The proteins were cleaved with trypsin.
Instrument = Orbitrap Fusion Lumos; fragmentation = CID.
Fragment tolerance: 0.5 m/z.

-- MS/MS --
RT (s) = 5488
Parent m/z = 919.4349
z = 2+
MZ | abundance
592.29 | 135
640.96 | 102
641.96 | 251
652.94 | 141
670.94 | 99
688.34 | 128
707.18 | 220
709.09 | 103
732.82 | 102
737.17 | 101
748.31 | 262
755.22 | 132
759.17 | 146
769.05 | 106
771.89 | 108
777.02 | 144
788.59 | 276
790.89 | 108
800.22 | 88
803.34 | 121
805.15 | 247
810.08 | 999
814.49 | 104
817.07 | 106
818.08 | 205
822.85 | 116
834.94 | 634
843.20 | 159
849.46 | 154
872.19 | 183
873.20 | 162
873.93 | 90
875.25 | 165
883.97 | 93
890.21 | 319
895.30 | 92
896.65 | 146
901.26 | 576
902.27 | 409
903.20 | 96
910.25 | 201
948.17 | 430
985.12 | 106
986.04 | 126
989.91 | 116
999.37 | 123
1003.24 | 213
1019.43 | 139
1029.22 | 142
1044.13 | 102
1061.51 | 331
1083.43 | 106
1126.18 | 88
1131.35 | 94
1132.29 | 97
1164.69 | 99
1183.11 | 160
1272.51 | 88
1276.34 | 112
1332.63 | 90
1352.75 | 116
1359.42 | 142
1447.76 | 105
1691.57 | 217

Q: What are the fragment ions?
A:
* 592.29 = y5+
* 707.18 = y6+ +D
* 834.94 = y7+ +Q
* 948.17 = y8+ +I
* 1061.51 = y9+ +L
* 1132.29 = y10+ +A
* 1332.63 = y12+ +EA
* 1447.76 = y13+ +D
* 777.02 = b7+
* 890.21 = b8+ +L
* 1003.24 = b9+ +I
* 1131.35 = b10+ +Q
* 1359.42 = b12+ +DI
* 1691.57 = b15+ +M[Oxidation]AN
* 759.17 = b7-H2O+
* 872.19 = b8-H2O+
* 985.12 = b9-H2O+
* 910.25 = precursor-H2O++

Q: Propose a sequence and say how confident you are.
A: ENFDEAALIQDIM[Oxidation]ANK
Chance of being right: 99%
Alternatives: nothing close

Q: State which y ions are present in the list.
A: y5, y6, y7, y8, y9, y10, y12 and y13.

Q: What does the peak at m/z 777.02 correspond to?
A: Ion: b7+. m/z: 777.02. Corresponds to the first 7 residues (ENFDEAA), charge 1+.

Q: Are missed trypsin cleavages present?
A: No missed sites.